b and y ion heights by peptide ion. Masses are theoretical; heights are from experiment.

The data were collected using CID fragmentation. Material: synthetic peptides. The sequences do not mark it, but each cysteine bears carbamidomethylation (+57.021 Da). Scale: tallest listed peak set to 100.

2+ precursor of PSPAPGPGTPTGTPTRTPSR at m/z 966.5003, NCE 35
353.182 9% (b4)
359.204 9% (y3)
460.251 9% (y4)
585.815 3% (y11++)
713.376 16% (y14++)
741.887 6% (y15++)
762.378 6% (b9)
787.402 3% (b17++)
790.413 81% (y16++)
814.453 6% (y7)
835.928 6% (b18++)
859.431 3% (b10)
874.458 100% (y18++)
879.444 6% (b19++)
915.501 6% (y8)
917.974 12% (y19++)
1118.548 3% (b13)
1170.623 6% (y11)
1472.749 6% (b16)
1573.797 3% (b17)

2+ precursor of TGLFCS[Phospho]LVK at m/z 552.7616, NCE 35
159.076 2% (b2)
246.181 6% (y2)
272.160 34% (b3)
343.651 3% (y5++)
359.265 7% (y3)
417.185 21% (y6++)
419.229 17% (b4)
473.727 60% (y7++)
502.238 9% (y8++)
526.264 17% (y4)
579.260 4% (b5)
686.294 49% (y5)
833.363 100% (y6)
859.342 2% (b7)
946.447 11% (y7)
958.410 7% (b8)
1003.468 2% (y8)

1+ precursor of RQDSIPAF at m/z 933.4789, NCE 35
285.167 6% (b2)
334.176 8% (y3)
400.194 100% (b3)
447.260 3% (y4)
487.226 41% (b4)
600.310 42% (b5)
697.363 5% (b6)
768.400 27% (b7)
777.378 1% (y7)

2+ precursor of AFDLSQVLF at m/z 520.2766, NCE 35
166.086 47% (y1)
219.113 3% (b2)
279.170 22% (y2)
334.140 8% (b3)
378.239 19% (y3)
447.224 30% (b4)
506.297 26% (y4)
534.256 20% (b5)
593.329 29% (y5)
662.314 30% (b6)
706.413 5% (y6)
761.383 33% (b7)
821.440 3% (y7)
874.467 100% (b8)

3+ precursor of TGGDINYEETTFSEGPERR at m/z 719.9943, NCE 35
307.672 2% (y5++)
331.125 7% (b4)
444.209 5% (b5)
539.767 3% (y9++)
558.252 1% (b6)
590.291 5% (y10++)
614.337 3% (y5)
654.813 9% (y11++)
850.358 3% (b8)
857.887 100% (y14++)
914.429 39% (y15++)
971.943 18% (y16++)
992.432 1% (b18++)
1000.453 48% (y17++)
1028.964 16% (y18++)

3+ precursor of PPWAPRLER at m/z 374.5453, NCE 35
175.119 3% (y1)
304.162 2% (y2)
335.703 2% (y5++)
353.195 1% (b6++)
417.246 1% (y3)
464.262 15% (y7++)
474.259 2% (b8++)
512.788 100% (y8++)

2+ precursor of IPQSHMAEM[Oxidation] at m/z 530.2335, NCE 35
166.053 8% (y1)
211.144 3% (b2)
295.096 5% (y2)
366.133 5% (y3)
383.189 1% (b7++)
425.165 4% (y7++)
447.711 6% (b8++)
473.691 100% (y8++)
497.173 5% (y4)
563.294 4% (b5)
634.232 2% (y5)
694.334 8% (b6)
721.264 4% (y6)
765.371 16% (b7)
849.323 7% (y7)
894.414 20% (b8)
946.376 5% (y8)

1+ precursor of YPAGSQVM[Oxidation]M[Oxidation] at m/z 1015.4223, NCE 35
313.089 14% (y2)
332.160 2% (b3)
389.182 2% (b4)
412.157 11% (y3)
476.214 6% (b5)
540.216 17% (y4)
604.273 41% (b6)
627.248 10% (y5)
684.269 25% (y6)
703.341 100% (b7)
755.306 26% (y7)
850.376 62% (b8)
852.359 23% (y8)

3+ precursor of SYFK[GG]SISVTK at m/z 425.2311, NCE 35
147.113 3% (y1)
217.634 5% (y4++)
248.160 6% (y2)
251.103 29% (b2)
274.176 3% (y5++)
317.692 4% (y6++)
320.658 20% (b4++)
347.229 10% (y3)
364.174 8% (b5++)
398.171 14% (b3)
434.261 75% (y4)
438.761 9% (y7++)
464.232 4% (b7++)
512.295 100% (y8++)
513.766 10% (b8++)
547.345 9% (y5)
564.290 2% (b9++)
593.827 2% (y9++)
634.377 14% (y6)
640.309 6% (b4)
727.341 4% (b5)
840.425 2% (b6)

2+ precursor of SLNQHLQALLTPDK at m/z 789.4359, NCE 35
262.140 4% (y2)
315.166 4% (b3)
359.193 62% (y3)
411.217 4% (b7++)
443.225 8% (b4)
446.735 12% (b8++)
460.240 62% (y4)
559.819 12% (b10++)
568.327 12% (y10++)
573.324 23% (y5)
580.284 23% (b5)
610.343 8% (b11++)
632.356 35% (y11++)
658.870 81% (b12++)
686.408 35% (y6)
689.378 58% (y12++)
693.368 46% (b6)
716.383 15% (b13++)
745.920 15% (y13++)
757.445 73% (y7)
821.426 23% (b7)
885.504 42% (y8)
892.464 23% (b8)
998.588 54% (y9)
1005.548 42% (b9)
1118.632 100% (b10)
1135.647 50% (y10)
1219.679 96% (b11)
1263.706 8% (y11)
1316.732 8% (b12)
1377.749 4% (y12)
1431.759 19% (b13)

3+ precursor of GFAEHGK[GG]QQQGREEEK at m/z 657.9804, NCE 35
205.097 4% (b2)
276.155 14% (y2)
405.198 3% (y3)
438.215 1% (y7++)
485.230 3% (b8++)
502.244 1% (y8++)
534.241 1% (y4)
542.236 12% (b5)
549.260 3% (b9++)
566.273 9% (y9++)
599.257 2% (b6)
613.289 2% (b10++)
641.800 1% (b11++)
687.342 7% (y10++)
715.853 49% (y11++)
719.850 2% (b12++)
747.363 10% (y6)
784.382 75% (y12++)
841.395 12% (b7)
848.904 100% (y13++)
875.422 5% (y7)
884.422 38% (y14++)
913.414 36% (b15++)
969.454 2% (b8)
1003.480 1% (y8)

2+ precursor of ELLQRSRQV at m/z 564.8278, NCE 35
243.134 8% (b2)
246.145 4% (y2)
323.193 1% (y5++)
356.218 2% (b3)
364.208 1% (b6++)
387.222 6% (y6++)
402.246 4% (y3)
442.259 45% (b7++)
443.764 5% (y7++)
484.277 4% (b4)
489.278 20% (y4)
500.307 100% (y8++)
506.288 57% (b8++)
640.378 6% (b5)
645.379 3% (y5)
727.410 3% (b6)
773.438 1% (y6)
883.511 6% (b7)

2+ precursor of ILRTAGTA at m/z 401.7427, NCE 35
191.103 8% (y2)
227.175 31% (b2)
248.124 6% (y3)
345.201 4% (y7++)
357.219 75% (b7++)
383.277 16% (b3)
420.209 8% (y5)
484.324 6% (b4)
555.361 24% (b5)
576.310 100% (y6)
612.383 20% (b6)
689.394 18% (y7)
713.430 29% (b7)